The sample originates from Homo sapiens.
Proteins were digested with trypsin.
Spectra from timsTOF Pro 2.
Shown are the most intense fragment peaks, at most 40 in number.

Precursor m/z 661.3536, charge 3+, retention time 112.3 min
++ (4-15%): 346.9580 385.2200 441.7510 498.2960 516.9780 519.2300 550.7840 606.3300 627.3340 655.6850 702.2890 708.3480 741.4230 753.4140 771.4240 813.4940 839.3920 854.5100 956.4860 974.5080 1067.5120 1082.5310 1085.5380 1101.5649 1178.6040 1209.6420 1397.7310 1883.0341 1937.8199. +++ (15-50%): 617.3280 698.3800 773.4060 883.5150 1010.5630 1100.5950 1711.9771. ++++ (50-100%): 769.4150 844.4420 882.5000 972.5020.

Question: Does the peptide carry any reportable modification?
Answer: Yes. On the peptide: formylation on K12.

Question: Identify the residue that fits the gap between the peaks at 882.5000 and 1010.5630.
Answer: The residue matching the gap of 128.0630 is glutamine (Q), residue mass 128.0586.

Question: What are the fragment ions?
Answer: 385.2200 = b3, 441.7510 = b8(2+), 498.2960 = b4, 550.7840 = y9(2+), 617.3280 = y5, 627.3340 = b5, 655.6850 = p-NH3(3+), 698.3800 = b6, 741.4230 = a7, 769.4150 = b7, 773.4060 = y6, 844.4420 = y7, 882.5000 = b8, 972.5020 = y8, 1010.5630 = b9, 1082.5310 = y9-H2O, 1209.6420 = b11

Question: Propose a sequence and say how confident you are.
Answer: RVELEAALQQAK(fo)EELAR
How sure: 90%

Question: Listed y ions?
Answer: y5, y6, y7, y8 and y9.

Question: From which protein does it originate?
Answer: Keratin, type II cytoskeletal 4 (KRT4, P19013), residues 401 to 417.

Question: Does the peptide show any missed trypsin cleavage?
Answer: The count is 1, after R1.